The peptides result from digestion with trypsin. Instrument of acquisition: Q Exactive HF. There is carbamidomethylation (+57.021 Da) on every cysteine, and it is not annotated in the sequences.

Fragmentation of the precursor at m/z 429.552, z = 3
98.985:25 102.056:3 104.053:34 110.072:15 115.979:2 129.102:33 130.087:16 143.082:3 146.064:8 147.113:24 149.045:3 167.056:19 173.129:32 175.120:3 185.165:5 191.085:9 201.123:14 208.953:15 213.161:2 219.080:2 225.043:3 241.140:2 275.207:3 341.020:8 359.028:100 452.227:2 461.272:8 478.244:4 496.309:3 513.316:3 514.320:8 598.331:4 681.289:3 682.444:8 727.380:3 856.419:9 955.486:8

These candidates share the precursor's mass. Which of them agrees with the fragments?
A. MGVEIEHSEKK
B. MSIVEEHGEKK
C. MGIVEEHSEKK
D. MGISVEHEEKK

B, peptide MSIVEEHGEKK. Totals of matched b and y ions: 2 for A, 9 for B, 2 for C and 2 for D.

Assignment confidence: secure
Fragment ions: 102.056 is immonium E; 104.053 is immonium M; 110.072 is immonium H; 129.102 is y1-H2O; 130.087 is y1-NH3; 147.113 is y1; 191.085 is a2; 219.080 is b2; 275.207 is y2; 452.227 is int. HGEK; 461.272 is y4; 478.244 is y8++; 598.331 is y5; 727.380 is y6; 856.419 is y7; 955.486 is y8